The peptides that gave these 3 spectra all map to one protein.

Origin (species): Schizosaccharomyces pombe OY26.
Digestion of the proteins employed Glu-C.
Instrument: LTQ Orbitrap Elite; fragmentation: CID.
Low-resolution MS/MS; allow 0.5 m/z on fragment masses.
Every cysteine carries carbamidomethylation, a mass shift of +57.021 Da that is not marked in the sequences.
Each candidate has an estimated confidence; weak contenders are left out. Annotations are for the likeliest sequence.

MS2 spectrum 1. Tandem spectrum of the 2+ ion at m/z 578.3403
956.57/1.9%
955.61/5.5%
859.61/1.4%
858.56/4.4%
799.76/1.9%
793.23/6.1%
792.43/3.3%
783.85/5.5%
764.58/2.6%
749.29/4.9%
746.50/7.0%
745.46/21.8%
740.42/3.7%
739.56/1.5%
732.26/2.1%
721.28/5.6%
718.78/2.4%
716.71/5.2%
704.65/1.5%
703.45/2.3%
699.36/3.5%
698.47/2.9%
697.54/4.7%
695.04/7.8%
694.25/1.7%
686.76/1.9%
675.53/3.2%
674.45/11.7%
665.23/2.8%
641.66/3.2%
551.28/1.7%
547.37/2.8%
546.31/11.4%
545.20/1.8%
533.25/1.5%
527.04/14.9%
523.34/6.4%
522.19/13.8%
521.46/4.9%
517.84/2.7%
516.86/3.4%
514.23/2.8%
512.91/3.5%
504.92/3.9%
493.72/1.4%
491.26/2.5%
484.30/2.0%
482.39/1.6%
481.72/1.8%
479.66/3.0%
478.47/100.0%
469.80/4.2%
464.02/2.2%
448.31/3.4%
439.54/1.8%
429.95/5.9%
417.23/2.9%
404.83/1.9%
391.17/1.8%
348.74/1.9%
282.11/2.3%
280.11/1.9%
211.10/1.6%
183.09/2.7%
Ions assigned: b2-H2O 183.09; y3 417.23; y7²⁺ 429.95; y8²⁺ 478.47; b5 482.39; y9²⁺ 522.19; y4 546.31; y4 13C 547.37; y5 674.45; y5 13C 675.53; y6 745.46; y6 13C 746.50; y7 858.56; y7 13C 859.61; y8 955.61; y8 13C 956.57
Peptide: LSPLAKERLE (prob. 99%)

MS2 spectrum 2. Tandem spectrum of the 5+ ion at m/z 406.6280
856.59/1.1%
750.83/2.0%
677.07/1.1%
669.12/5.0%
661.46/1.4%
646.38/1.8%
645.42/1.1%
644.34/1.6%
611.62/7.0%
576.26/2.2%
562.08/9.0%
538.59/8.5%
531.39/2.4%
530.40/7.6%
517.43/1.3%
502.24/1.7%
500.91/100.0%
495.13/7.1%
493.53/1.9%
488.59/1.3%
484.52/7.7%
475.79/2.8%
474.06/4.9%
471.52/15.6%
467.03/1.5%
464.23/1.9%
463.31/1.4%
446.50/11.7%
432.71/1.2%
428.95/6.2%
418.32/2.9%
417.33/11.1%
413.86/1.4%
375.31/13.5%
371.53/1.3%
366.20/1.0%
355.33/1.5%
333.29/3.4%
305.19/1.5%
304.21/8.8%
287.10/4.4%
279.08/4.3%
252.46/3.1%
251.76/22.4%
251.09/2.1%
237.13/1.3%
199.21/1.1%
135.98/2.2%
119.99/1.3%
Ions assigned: Imm-Y 135.98; b2-NH3 287.10; b2 304.21; y9³⁺ 375.31; b3 417.33; b3 13C 418.32; y7²⁺ 428.95; y11³⁺ 446.50; y8-H2O²⁺ 484.52; y12³⁺ 500.91; b4 530.40; b4 13C 531.39; y13³⁺ 538.59; y9²⁺ 562.08; y14³⁺ 576.26; y10²⁺ 611.62; y11²⁺ 669.12
Peptide: FRLLYDVHEPIEKKIE (prob. 99%)

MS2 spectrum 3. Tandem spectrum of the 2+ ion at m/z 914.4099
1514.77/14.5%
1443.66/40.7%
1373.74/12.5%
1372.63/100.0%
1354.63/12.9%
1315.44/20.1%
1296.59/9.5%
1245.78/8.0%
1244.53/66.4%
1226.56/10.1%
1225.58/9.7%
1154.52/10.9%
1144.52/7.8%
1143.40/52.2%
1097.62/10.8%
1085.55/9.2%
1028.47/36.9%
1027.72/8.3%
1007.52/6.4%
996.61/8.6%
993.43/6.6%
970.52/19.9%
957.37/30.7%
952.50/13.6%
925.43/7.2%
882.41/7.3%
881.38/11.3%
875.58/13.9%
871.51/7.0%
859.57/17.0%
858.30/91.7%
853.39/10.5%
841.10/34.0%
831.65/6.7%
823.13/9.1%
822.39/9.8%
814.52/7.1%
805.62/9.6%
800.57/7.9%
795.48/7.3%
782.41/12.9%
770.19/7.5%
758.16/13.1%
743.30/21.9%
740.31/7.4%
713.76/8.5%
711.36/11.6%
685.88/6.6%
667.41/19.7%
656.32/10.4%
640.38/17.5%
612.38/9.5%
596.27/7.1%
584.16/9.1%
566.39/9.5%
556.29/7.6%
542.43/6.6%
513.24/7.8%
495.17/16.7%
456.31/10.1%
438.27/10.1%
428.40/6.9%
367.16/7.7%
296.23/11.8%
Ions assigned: b3-H2O 296.23; b4-H2O 367.16; a5 428.40; b5-H2O 438.27; b5 456.31; b6-H2O 495.17; b6 513.24; y4 542.43; a7 556.29; b7-H2O 566.39; y5 656.32; b8-H2O 667.41; y6 743.30; y15²⁺ 758.16; b9-H2O 782.41; b9 800.57; b16²⁺ or y16-H2O²⁺ 805.62; y16²⁺ 814.52; b17²⁺ or y17-H2O²⁺ 841.10; b10-H2O 853.39; y7 858.30; b10 871.51; b11-H2O 952.50; y8 957.37; b11 970.52; y9 1028.47; b12 1085.55; y10 1143.40; b13-H2O 1154.52; y11-H2O 1226.56; y11 1244.53; y12 1315.44; y13-H2O 1354.63; y13 1372.63; y13 13C 1373.74; y14 1443.66; y15 1514.77
Peptide: EALAAGATDAVDSNHWAE (prob. 99%)

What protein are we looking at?
C-1-tetrahydrofolate synthase, cytoplasmic (SPBC839.16, Q8WZJ7).

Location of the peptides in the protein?
EALAAGATDAVDSNHWAE (775-792), FRLLYDVHEPIEKKIE (815-830), LSPLAKERLE (844-853).

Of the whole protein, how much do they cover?
Of 937 residues, they cover 44 (5%).